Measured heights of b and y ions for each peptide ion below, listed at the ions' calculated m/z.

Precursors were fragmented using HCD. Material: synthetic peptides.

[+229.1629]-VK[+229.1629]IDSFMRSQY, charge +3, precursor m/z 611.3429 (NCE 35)
104.051	30	imm(M)
182.081	80	y1
310.140	10	y2
329.239	140	b1
343.752	190	b2++
400.294	90	b3++
457.807	999	b4++
501.323	180	b5++
553.273	20	y4
574.858	330	b6++
640.378	180	b7++
684.313	30	y5
752.395	130	y10++
761.944	30	b9++
831.382	40	y6
918.414	320	y7
1033.441	50	y8
1146.525	30	y9

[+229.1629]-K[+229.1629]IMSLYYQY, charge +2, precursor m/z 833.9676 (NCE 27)
310.140	90	y2
459.796	50	b4++
473.203	50	y3
516.338	220	b5++
587.428	40	b1
597.870	589	b6++
636.266	10	y4
679.401	589	b7++
700.512	30	b2
743.431	999	b8++
831.553	50	b3
918.585	50	b4
1031.669	130	b5
1194.732	240	b6
1357.795	180	b7

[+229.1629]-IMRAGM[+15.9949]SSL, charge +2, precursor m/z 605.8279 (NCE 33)
132.102	379	y1
219.134	941	y2
306.166	218	y3
343.254	976	b1
351.220	161	b4++
379.731	241	b5++
453.249	287	b6++
474.295	321	b2
496.765	448	b7++
540.281	999	b8++
630.396	138	b3
868.402	299	y8
992.522	735	b7

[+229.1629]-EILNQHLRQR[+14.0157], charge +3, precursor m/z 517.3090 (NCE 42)
189.135	859	y1
293.693	70	y4++
317.193	240	y2
359.213	679	b1
362.222	100	y5++
426.252	40	y6++
472.297	999	b2
473.294	210	y3
482.774	100	b6++
483.273	100	y7++
539.815	140	y8++
585.381	629	b3
586.378	140	y4
596.357	220	y9++
617.367	80	b8++
681.396	140	b9++
699.424	470	b4
723.437	60	y5
827.482	330	b5
964.541	50	b6
965.539	60	y7

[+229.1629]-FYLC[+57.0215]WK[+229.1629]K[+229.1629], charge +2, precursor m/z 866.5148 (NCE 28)
376.276	929	y1
377.239	999	b1
540.302	739	b2
596.867	340	y5++
653.386	749	b3
678.399	649	y6++
678.881	709	b6++
733.534	380	y2
813.417	350	b4
1079.644	579	y4
1192.728	400	y5
1355.791	669	y6
1356.754	480	b6

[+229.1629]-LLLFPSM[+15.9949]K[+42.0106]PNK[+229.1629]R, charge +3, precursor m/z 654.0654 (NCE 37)
175.119	210	y1
266.692	30	y2++
343.254	739	b1
372.240	230	y4++
456.338	669	b2
457.293	90	y5++
532.377	50	y2
569.422	899	b3
622.853	270	y8++
696.387	160	y9++
716.491	999	b4
743.473	320	y4
752.929	140	y10++
809.471	140	y11++
900.576	80	b6
913.578	50	y5
1244.698	60	y8

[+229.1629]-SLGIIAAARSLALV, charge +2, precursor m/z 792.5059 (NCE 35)
231.170	250	y2
317.202	909	b1
430.286	380	b2
487.308	669	b3
541.848	500	b9++
600.392	689	b4
641.906	180	b11++
677.424	999	b12++
713.476	579	b5
729.462	190	y7
733.966	989	b13++
784.513	519	b6
800.499	210	y8
855.550	320	b7
871.536	450	y9
926.587	170	b8
984.620	649	y10
1154.726	739	y12
1267.810	370	y13

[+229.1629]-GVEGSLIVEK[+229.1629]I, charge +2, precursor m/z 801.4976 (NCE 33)
287.192	230	b1
386.260	410	b2
489.360	619	y2
515.303	589	b3
572.324	140	b4
618.402	390	y3
659.356	270	b5
717.471	420	y4
735.950	999	b10++
772.440	450	b6
830.555	280	y5
885.524	450	b7
943.639	90	y6
984.593	280	b8
1030.671	80	y7
1087.692	280	y8
1113.635	260	b9
1216.735	170	y9
1315.803	80	y10

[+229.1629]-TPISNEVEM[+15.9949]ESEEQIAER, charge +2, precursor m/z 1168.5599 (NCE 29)
175.119	250	y1
331.218	999	b1
375.199	83	y3
541.355	250	b3
616.341	166	y5
628.387	83	b4
742.430	83	b5
745.384	166	y6
871.472	250	b6
961.458	250	y8
970.541	166	b7
1003.455	166	y17++
1090.501	83	y9
1099.583	250	b8
1237.536	83	y10
1366.579	83	y11
1465.647	83	y12